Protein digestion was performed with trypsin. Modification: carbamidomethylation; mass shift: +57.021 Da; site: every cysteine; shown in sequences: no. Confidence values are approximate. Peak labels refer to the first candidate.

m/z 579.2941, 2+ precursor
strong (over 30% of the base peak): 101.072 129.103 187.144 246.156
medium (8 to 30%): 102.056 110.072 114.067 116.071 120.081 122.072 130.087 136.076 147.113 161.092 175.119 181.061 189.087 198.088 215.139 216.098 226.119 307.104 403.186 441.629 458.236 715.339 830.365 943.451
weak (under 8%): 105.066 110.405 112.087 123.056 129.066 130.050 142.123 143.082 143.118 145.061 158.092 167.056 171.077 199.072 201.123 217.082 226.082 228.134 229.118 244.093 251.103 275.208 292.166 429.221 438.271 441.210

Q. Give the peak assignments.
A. y1 +R (175.119) | y2 +A (246.156) | y4 +PD (458.236) | y6 +QE (715.339) | y7 +D (830.365) | y8 +L (943.451) | b2 +TI (215.139) | y1-17 (158.092) | y4-17 (441.210) | a2 (187.144) | immonium Q (101.072) | immonium E (102.056) | immonium R-17 (112.087)

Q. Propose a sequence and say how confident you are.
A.
  TILDQEPDAR [confident]

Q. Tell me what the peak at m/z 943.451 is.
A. Assignment for m/z 943.451: y8, i.e. the last 8 residues (LDQEPDAR), charge 1+.

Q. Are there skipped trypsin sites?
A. None.

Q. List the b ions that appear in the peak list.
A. b2.

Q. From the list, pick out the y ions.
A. y1, y2, y4, y6, y7 and y8.